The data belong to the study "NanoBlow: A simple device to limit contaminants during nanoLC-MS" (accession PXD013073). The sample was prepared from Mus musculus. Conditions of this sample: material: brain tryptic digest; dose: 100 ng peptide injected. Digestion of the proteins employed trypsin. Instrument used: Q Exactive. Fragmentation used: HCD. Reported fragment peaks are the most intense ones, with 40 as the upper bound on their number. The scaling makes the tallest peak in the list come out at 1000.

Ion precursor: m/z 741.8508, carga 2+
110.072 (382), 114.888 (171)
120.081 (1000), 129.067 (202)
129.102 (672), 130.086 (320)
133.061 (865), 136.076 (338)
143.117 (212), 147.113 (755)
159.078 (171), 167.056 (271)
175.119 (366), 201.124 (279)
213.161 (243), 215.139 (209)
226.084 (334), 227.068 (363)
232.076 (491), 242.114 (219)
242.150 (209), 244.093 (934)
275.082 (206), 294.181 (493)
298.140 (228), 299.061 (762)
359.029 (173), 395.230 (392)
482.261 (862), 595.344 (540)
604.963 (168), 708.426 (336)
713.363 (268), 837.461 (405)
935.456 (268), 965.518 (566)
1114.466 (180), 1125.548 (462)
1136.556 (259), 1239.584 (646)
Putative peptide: DQNC[+57.0215]QEILSTFK
How sure: near certain, 99%
Close rivals: n/a
Calculated mass: 1481.6820 Da; Mass error: +3.4 ppm; Intensity explained: 59%; Neutral mass: 1481.687 Da; Order not fixed by the main ion series: D1-Q2
Identified fragments:
120.081 F immonium
129.102 y1-18
130.086 y1-17
147.113 y1
201.124 internal LS
226.084 b2-18
227.068 b2-17
244.093 b2
275.082 internal NC[+57.0215]
294.181 y2
395.230 y3
482.261 y4
595.344 y5
708.426 y6
837.461 y7
965.518 y8
1125.548 y9
1239.584 y10